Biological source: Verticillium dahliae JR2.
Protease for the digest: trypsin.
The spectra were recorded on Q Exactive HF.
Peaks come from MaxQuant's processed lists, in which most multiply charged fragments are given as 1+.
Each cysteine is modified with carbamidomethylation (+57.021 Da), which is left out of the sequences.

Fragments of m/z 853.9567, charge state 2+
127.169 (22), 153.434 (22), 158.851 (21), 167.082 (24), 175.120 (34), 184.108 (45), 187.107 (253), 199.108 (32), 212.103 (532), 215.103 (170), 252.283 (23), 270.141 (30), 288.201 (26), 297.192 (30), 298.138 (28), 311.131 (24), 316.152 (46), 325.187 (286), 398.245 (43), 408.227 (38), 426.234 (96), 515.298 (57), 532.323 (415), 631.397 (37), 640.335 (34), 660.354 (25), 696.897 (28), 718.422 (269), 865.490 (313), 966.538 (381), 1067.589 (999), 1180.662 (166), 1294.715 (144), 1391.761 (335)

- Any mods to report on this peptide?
  Negative.

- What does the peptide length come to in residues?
  15 amino acid residues.

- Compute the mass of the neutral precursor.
  1705.899 Da, where the mass equals 2 times (m/z − 1.00728).

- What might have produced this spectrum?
  DVTPNITTFSVPFLR
Match confidence: 99%

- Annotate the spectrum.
  y9 1067.589, internal-PN 212.103, y4 532.323, y8 966.538, y12 1391.761, y7 865.490, internal-PNI 325.187, y6 718.422, a2 187.107, b2 215.103, y10 1180.662, y11 1294.715, internal-TPNI 426.234, y4-NH3 515.298, b3 316.152, internal-PN-CO 184.108, y5 631.397, b6 640.335, y1 175.120, internal-TP 199.108, b3-H2O 298.138, y2 288.201

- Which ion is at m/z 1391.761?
  What appears at m/z 1391.761 is y12, namely the last 12 residues (PNITTFSVPFLR), charge 1+.